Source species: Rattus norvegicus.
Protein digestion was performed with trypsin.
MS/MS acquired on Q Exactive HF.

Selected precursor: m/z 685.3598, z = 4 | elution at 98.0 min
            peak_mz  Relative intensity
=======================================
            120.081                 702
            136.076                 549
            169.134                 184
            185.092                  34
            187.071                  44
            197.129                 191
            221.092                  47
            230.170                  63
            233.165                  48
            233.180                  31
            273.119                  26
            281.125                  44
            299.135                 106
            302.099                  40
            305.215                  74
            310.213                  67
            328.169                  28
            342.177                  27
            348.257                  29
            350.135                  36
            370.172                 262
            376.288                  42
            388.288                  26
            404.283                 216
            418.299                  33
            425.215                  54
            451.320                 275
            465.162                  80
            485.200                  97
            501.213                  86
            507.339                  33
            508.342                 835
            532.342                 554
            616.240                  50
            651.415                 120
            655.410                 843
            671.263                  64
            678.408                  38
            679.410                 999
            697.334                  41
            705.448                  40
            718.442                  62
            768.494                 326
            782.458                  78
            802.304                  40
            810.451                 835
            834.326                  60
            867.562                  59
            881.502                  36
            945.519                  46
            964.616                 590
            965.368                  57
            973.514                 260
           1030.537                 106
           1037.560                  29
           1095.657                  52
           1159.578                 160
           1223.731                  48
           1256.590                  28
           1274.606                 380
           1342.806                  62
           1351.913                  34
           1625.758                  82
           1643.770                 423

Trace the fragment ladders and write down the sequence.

The precursor sits at m/z 685.3598 with charge 4+, so the neutral mass is 2737.410 Da.

The y ions, taken from the C-terminus, build up from water plus a proton (19.018):
y1 451.320: +432.302 = K(+304.21)
y2 508.342: +57.022 = G
y3 655.410: +147.068 = F
y4 768.494: +113.084 = L/I
y5 867.562: +99.068 = V
y6 964.616: +97.054 = P
y7 1095.657: +131.041 = M
Delta (MH+ - last y): 1642.76 = an open gap

b ladder (N-terminus first), start = proton (1.007):
b1 404.283: +403.276 = V with the terminal +304.21
b2 532.342: +128.059 = Q
b3 679.410: +147.068 = F
b4 810.451: +131.041 = M
b5 973.514: +163.063 = Y
b6 1030.537: +57.023 = G
b7 1159.578: +129.041 = E
b8 1274.606: +115.028 = D
b ion 1643.770: +369.164 = an open gap

These singly charged ions give only part of the sequence: [+304.2071]-VQFMYGED[gap 369.164]MPVLFGK[+304.2071]. L = Leu or Ile.

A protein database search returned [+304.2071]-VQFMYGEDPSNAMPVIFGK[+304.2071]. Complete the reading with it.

369.164 Da is PSNA, whose residues add up to 369.165.
The whole peptide comes to 2737.410 Da, against 2737.410 measured.

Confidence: 0.99
What each peak is:
451.320  y1
508.342  y2
655.410  y3
768.494  y4
867.562  y5
964.616  y6
1095.657  y7
404.283  b1
532.342  b2
679.410  b3
810.451  b4
973.514  b5
1030.537  b6
1159.578  b7
1274.606  b8
1643.770  b12
1256.590  b8-H2O
1625.758  b12-H2O
376.288  a1
651.415  a3
782.458  a4
945.519  a5
169.134  int PV-CO
185.092  int PS
187.071  int GE
197.129  int PV
221.092  int YG
273.119  int SNA
281.125  int PSN-H2O
299.135  int PSN
302.099  int GED
310.213  int PVI
328.169  int MPV
350.135  int YGE
370.172  int PSNA
465.162  int YGED
501.213  int PSNAM
120.081  imm(F)
136.076  imm(Y)
305.215  cleaved tag